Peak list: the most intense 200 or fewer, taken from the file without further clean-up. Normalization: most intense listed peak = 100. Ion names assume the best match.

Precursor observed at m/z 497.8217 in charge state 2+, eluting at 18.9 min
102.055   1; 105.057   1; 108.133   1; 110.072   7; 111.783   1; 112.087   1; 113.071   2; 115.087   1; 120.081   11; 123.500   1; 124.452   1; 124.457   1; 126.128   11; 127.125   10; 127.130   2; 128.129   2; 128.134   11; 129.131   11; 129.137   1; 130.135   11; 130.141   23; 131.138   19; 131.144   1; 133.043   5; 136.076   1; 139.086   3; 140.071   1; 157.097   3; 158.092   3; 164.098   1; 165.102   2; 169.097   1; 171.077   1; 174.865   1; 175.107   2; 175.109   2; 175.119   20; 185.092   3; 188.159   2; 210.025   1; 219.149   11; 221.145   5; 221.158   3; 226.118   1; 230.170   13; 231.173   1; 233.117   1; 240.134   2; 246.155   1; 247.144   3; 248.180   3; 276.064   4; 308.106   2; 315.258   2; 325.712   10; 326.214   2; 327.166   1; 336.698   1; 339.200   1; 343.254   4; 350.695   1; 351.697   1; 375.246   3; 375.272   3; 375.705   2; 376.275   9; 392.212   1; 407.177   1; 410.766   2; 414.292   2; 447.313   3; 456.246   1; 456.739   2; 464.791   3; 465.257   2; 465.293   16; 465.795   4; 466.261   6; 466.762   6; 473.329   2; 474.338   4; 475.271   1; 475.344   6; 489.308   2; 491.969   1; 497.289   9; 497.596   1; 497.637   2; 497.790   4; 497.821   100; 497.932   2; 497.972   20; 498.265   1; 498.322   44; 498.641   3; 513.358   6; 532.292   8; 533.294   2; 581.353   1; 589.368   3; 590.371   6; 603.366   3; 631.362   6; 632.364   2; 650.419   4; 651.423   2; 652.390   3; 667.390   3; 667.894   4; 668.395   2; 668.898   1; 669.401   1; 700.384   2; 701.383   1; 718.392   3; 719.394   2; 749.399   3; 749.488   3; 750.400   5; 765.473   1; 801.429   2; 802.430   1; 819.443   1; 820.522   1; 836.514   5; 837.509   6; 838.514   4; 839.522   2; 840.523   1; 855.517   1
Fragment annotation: [(110.072, "H immonium"), (112.087, "R-NH3 immonium"), (126.128, "reporter"), (127.125, "reporter"), (127.130, "reporter"), (128.129, "reporter"), (128.134, "reporter"), (129.131, "reporter"), (129.137, "reporter"), (130.135, "reporter"), (130.141, "reporter"), (131.138, "reporter"), (131.144, "reporter"), (158.092, "y1-NH3"), (175.119, "y1"), (230.170, "tag ion"), (231.173, "tag ion isotope"), (315.258, "a1"), (343.254, "b1"), (410.766, "b6 2+"), (414.292, "b2"), (465.257, "y4-NH3"), (489.308, "prec-NH3 2+"), (497.821, "prec 2+"), (513.358, "b3"), (581.353, "y5"), (652.390, "y6"), (820.522, "b6")]
Matches:
1. (+229.16)-IAVGHIR 0.75
Neutral mass: 993.629 Da

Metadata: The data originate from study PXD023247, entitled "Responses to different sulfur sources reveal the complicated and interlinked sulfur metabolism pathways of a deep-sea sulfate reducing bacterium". Sample: Oceanidesulfovibrio marinus. Conditions of this sample: run type: fraction series; strain: CS1; material: cells. The digesting enzyme was trypsin. Instrument: Q Exactive Plus; fragmentation: HCD.